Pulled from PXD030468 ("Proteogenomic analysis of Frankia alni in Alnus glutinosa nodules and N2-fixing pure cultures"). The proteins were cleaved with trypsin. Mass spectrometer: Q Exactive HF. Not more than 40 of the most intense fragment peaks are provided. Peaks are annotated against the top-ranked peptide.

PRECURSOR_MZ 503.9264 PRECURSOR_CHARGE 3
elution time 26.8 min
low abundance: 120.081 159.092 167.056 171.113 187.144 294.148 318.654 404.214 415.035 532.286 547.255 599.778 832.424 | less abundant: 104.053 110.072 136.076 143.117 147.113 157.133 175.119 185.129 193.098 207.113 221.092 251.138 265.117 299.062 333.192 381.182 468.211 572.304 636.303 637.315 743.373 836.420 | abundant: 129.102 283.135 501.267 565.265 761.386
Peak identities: {"immonium M": 104.053, "y1-H2O": 129.102, "y1": 147.113, "internal-AL-CO": 157.133, "internal-AL": 185.129, "y5-CH4SO 2+": 251.138, "y5 2+": 283.135, "y2": 294.148, "y6 2+": 318.654, "y3": 381.182, "y4-CH4SO": 404.214, "y4": 468.211, "y5-CH4SO": 501.267, "y5-H2O": 547.255, "y5": 565.265, "y6-CH4SO": 572.304, "y6": 636.303, "b7-H2O": 743.373, "b7": 761.386}
Candidates:
  MSKEITALAPSSM[Oxidation]K (near certain)
Monoisotopic mass: 1508.7579 Da; Explained intensity: 68%; Cleavages seen: 7 of 13; Measured neutral mass: 1508.757 Da